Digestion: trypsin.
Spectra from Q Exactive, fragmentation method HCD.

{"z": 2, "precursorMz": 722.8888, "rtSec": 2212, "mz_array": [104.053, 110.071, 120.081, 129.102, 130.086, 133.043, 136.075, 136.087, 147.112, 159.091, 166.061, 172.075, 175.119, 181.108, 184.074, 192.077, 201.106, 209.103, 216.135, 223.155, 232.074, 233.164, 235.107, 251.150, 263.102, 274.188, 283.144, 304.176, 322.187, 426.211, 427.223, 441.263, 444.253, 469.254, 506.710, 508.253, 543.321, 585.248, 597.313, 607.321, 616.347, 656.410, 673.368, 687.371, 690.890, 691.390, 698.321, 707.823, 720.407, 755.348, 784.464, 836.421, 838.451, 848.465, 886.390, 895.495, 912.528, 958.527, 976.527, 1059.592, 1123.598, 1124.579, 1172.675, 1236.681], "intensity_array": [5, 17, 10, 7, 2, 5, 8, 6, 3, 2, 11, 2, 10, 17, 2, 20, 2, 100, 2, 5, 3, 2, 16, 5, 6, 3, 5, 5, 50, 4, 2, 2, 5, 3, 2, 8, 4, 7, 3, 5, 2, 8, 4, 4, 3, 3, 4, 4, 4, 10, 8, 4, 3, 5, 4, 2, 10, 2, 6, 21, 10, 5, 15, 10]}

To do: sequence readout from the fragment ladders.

The precursor at m/z 722.8888, charge 2+, has a neutral mass of 1443.763 Da.

y ladder, read from the C-terminal end, beginning with water plus a proton (19.018):
y1 175.119: +156.101 = R
y2 274.188: +99.069 = V
y4 508.253: +234.065 = perhaps M(+15.99) + S (order unknown)
y5 607.321: +99.068 = V
y6 720.407: +113.086 = L/I
y7 848.465: +128.058 = Q
y8 976.527: +128.062 = Q
y9 1123.598: +147.071 = F
y10 1236.681: +113.083 = L/I
What remains between the final y ion and the whole peptide (MH+)? 208.09 = perhaps A + H (order unknown)

b series, reading in from the N-terminus, initial value a proton (1.007):
b2 209.103: +208.096 = perhaps A + H (order unknown)
b3 322.187: +113.084 = L/I
b4 469.254: +147.067 = F
b5 597.313: +128.059 = Q
b7 838.451: +241.138 = perhaps L/I + Q (order unknown)

So far the sequence reads {208.096}LFQQLV{234.065}VR, with masses in place of the unread parts. Each L may be isoleucine.

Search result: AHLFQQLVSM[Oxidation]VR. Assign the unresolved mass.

AH weighs 208.096, for the gap of 208.096.
SM[Oxidation] weighs 234.067, for the gap of 234.065.
Total: 1443.766 Da calculated, 1443.763 Da from the precursor.

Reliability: 0.99
Labelled peaks: Imm-M (104.053), Imm-H (110.071), Imm-F (120.081), y1 (175.119), a2 (181.108), b2 (209.103), internal-HL-CO (223.155), internal-HL (251.150), y2 (274.188), b3-H2O (304.176), b3 (322.187), a4 (441.263), y4-CH4SO (444.253), b4 (469.254), y4 (508.253), y5-CH4SO (543.321), b5 (597.313), y5 (607.321), y6-CH4SO (656.410), y11(2+) (687.371), parent-CH4SO(2+) (690.890), parent-CH4SO(2+) iso1 (691.390), y6 (720.407), y7-CH4SO (784.464), b7 (838.451), y7 (848.465), y8-CH4SO (912.528), y8 (976.527), y9-CH4SO (1059.592), y9 (1123.598), y10-CH4SO (1172.675), y10 (1236.681)